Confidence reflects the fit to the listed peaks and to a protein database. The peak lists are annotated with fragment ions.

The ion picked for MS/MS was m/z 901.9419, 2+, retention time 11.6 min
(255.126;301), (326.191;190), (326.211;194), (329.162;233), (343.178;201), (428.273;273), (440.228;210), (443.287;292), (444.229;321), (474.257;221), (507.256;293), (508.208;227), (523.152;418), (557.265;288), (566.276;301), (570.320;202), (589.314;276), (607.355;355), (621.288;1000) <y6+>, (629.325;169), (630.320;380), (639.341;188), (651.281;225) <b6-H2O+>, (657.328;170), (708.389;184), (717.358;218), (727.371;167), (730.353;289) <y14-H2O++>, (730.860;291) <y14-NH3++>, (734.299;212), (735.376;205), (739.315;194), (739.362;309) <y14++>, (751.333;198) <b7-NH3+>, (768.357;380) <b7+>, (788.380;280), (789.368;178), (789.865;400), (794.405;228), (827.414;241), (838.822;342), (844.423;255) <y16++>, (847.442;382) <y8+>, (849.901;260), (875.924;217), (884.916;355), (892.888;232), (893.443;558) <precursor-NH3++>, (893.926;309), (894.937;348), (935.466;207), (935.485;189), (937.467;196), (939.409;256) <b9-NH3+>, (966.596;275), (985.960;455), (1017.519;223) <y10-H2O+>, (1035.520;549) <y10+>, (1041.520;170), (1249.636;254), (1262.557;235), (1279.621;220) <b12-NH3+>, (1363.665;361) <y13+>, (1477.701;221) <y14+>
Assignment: DPLNDNVTSLLNASSDK
Estimated confidence: likely, 80%
Not ruled out: none of these [long shot, 20%]

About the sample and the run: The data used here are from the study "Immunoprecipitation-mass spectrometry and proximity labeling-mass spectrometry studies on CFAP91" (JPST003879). The sample was obtained from Mus musculus. The sample: method: nanoLC-MS/MS, timsTOF Pro. Protein cleavage by trypsin.